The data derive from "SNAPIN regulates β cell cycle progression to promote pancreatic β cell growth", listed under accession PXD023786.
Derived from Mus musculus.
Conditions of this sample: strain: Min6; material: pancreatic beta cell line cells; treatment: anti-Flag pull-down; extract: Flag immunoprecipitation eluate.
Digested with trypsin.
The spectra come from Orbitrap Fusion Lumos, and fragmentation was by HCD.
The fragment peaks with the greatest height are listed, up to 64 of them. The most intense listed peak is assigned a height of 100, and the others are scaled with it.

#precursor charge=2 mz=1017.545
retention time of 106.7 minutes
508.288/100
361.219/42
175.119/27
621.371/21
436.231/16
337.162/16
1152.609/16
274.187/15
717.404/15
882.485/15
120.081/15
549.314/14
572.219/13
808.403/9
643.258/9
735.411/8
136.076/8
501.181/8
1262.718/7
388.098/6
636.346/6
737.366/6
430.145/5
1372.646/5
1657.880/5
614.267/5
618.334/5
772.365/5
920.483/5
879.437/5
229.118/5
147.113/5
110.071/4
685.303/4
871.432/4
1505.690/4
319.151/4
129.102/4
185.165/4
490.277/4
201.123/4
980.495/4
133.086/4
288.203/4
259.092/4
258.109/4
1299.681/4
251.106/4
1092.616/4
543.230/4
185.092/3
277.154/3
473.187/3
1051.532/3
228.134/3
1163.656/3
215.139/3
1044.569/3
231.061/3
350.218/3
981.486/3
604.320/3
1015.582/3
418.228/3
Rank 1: AQHVLSVFPLAVC[Trioxidation]IFSVR [strong, 90%]
Mods: trioxidation on C13
Chemical formula: C93H148N24O25S
Theoretical neutral mass: 2033.0768 Da
Share of listed intensity explained: 68%
Bonds covered: 14 of 17
Protein match: Ceramide synthase 5 (Cers5, Q9D6K9)
Observed mass: 2033.075 Da
Peak identities: y4 = 508.288, y3 = 361.219, y1 = 175.119, y5 = 621.371, b4 = 436.231, b3 = 337.162, y10 = 1152.609, y2 = 274.187, b7-H2O = 717.404, b8 = 882.485, F immonium = 120.081, b5 = 549.314, b7 = 735.411, b12 = 1262.718, b6 = 636.346, b6-H2O = 618.334, y6 = 772.365, H immonium = 110.071, y7 = 871.432, b3-H2O = 319.151, y4-H2O = 490.277, internal-LS = 201.123, y11 = 1299.681, b10 = 1092.616, b11 = 1163.656, internal-HVL = 350.218